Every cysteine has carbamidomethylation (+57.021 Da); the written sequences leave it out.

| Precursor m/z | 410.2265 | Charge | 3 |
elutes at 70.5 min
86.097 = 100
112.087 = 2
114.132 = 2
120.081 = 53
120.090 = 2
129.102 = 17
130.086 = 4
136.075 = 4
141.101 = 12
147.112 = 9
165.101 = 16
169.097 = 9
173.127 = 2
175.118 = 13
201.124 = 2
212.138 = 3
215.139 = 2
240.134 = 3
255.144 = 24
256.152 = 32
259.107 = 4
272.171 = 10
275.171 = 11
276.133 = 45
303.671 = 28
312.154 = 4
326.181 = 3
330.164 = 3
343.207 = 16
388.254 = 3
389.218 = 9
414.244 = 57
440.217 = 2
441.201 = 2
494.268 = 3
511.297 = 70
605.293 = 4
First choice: FQLTDIPAAPR
Probability: 99%
Elemental formula: C56H89N15O16; Error: -2.8 ppm; Explained intensity: 81%; Backbone bonds with an ion: 8 of 10; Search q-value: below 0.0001; Taxon: Streptococcus mutans; Neutral mass: 1227.658 Da
Explained peaks:
86.097 = 100 imm. L/I
112.087 = 2 imm. R-NH3
114.132 = 2 ?
120.081 = 53 imm. F
120.090 = 2 ?
129.102 = 17 ?
130.086 = 4 ?
136.075 = 4 ?
141.101 = 12 internal-PA-CO
147.112 = 9 ?
165.101 = 16 ?
169.097 = 9 internal-PA
173.127 = 2 ?
175.118 = 13 y_1
201.124 = 2 ?
212.138 = 3 ?
215.139 = 2 internal-LT
240.134 = 3 internal-PAA
255.144 = 24 y_2-NH3
256.152 = 32 y_5++
259.107 = 4 b_2-NH3
272.171 = 10 y_2
275.171 = 11 ?
276.133 = 45 b_2
303.671 = 28 ?
312.154 = 4 internal-LTD-H2O
326.181 = 3 y_3-NH3
330.164 = 3 internal-LTD
343.207 = 16 y_3
388.254 = 3 ?
389.218 = 9 b_3
414.244 = 57 y_4
440.217 = 2 ?
441.201 = 2 ?
494.268 = 3 y_5-NH3
511.297 = 70 y_5
605.293 = 4 b_5

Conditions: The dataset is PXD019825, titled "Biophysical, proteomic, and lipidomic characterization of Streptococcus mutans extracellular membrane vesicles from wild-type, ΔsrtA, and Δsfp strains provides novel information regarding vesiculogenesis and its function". Origin (species): Streptococcus mutans serotype C. The sample: material: cytoplasmic membrane; medium: Terleckyj defined medium; genotype: wild type. Protease used: trypsin. Instrument for these spectra: Q Exactive HF.